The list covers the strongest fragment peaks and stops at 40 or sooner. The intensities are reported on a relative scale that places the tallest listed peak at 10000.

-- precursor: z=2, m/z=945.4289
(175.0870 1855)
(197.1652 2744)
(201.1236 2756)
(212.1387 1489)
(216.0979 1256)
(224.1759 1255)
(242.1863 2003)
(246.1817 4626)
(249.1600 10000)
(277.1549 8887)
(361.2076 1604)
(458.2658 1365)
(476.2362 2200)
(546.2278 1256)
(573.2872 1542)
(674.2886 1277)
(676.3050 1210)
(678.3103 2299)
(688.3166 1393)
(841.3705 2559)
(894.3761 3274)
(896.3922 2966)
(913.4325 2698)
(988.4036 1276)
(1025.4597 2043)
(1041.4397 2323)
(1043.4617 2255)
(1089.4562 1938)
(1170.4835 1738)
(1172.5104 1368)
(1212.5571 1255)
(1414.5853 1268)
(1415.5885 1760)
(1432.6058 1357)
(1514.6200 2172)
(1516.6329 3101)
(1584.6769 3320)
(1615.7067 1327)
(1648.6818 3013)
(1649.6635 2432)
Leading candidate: KITDDDLTM[Oxidation]YW[Oxidation]DDVK (90%)
PTMs: oxidation on M9 and oxidation on W11; Matched intensity: 42%; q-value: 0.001; Measured neutral mass: 1888.843 Da; Order not fixed by the main ion series: K1-I2, T3-D4, V14-K15
Annotated peaks: b2-H2O 224.1759 | b2 242.1863 | y2 246.1817 | y3 361.2076 | b4 458.2658 | y4 476.2362 | b5 573.2872 | y5 678.3103 | b6 688.3166 | y6 841.3705 | parent-CH4SO^2+ 913.4325 | y7 988.4036 | y8-CH4SO 1025.4597 | y8 1089.4562 | b10 1212.5571 | y11-H2O 1414.5853 | y11-NH3 1415.5885 | y11 1432.6058 | y13-CH4SO 1584.6769 | y13 1648.6818

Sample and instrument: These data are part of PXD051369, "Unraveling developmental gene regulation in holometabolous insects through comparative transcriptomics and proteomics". Taxon: Bombyx mori. The sample: material: whole animal; time: egg, freshly laid (white); stage: egg. Peptides were generated by digestion with trypsin. Instrument used: Orbitrap Exploris 480. Fragmentation used: HCD.